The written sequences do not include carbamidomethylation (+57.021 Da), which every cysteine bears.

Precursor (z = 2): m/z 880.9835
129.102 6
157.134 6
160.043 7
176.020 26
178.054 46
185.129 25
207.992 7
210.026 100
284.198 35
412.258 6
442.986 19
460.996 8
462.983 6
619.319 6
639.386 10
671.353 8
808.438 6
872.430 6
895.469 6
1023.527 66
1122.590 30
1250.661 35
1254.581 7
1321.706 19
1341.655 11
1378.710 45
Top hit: AIVVGAGAVGASSAAYLQR
Match confidence: high
Mods: none | Formula: C77H129N23O24 | Calculated mass: 1759.9581 Da | Matched intensity: 51% | Bonds covered: 9 of 18 | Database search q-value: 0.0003 | Measured neutral mass: 1759.952 Da | Order taken from the database: A1-I2, G7-A8, G10-A11, S13-R19
Annotation: 808.44 = y7 | 895.47 = y8 | 1023.53 = y10 | 1122.59 = y11 | 1250.66 = y13 | 1321.71 = y14 | 1378.71 = y15 | 185.13 = b2 | 284.20 = b3 | 639.39 = b8 | 157.13 = a2

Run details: Protease used: trypsin. Source instrument: Q Exactive.